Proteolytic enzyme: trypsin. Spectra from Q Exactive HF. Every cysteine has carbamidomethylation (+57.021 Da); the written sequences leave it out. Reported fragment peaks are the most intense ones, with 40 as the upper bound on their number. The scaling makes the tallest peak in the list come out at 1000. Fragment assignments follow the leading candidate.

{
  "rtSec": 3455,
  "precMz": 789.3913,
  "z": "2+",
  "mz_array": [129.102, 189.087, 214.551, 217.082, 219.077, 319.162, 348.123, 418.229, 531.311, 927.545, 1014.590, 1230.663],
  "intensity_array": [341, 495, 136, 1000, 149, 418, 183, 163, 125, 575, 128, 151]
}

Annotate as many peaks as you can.
m/z 217.082: b2
m/z 927.545: y9
m/z 189.087: a2
m/z 319.162: y3
m/z 129.102: y1-H2O
m/z 348.123: b3
m/z 418.229: y4
m/z 1230.663: y12
m/z 1014.590: y10
m/z 531.311: y5

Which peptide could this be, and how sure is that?
1) SEMSESPVTVIVN[Deamidated]GK [0.95]

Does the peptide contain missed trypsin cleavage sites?
None.

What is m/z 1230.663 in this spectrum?
The ion at m/z 1230.663 is y12, corresponding to the last 12 residues (SESPVTVIVNGK), charge 1+.

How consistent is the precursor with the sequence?
m/z calculated: 789.3900. Resulting error: +1.7 ppm.

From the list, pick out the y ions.
y3, y4, y5, y9, y10 and y12.